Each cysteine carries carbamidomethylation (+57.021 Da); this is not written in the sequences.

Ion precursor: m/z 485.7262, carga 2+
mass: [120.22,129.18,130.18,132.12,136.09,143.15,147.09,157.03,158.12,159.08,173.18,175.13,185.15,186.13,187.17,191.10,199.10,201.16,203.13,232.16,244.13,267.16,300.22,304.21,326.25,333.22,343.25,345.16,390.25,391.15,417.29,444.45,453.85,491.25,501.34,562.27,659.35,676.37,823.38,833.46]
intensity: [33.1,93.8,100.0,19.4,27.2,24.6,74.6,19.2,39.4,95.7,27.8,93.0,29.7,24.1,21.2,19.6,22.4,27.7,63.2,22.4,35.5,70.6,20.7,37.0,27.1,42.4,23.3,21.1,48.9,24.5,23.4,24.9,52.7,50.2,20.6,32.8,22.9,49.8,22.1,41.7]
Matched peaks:
147.09,y1+
333.22,y2+
390.25,y3+
491.25,y4+
562.27,y5+
676.37,y6+
823.38,y7+
129.18,y1-H2O+
659.35,y6-NH3+
267.16,a2+
120.22,imm F
159.08,imm W
Best match: M[+15.9949]FNATGWK
Posterior probability: 0.99
Modified residues: oxidation on M1 | Precursor mass error: +0.0 ppm | Cleavages seen: 7 of 7 | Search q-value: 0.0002 | Protein's organism: Mycolicibacterium smegmatis | Residues whose order the peaks leave open: none

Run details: The biological source of the sample is Mycolicibacterium smegmatis. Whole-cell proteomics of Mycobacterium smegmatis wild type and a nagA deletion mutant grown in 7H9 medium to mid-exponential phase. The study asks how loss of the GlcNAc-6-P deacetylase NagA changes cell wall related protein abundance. Sample conditions: material: whole cells; medium: Middlebrook 7H9; time: mid-exponential phase (OD600 0.8); genotype: wild type. The proteins underwent trypsin digestion. Instrument for these spectra: Orbitrap Fusion. MS2 resolution: low (0.5 m/z tolerance).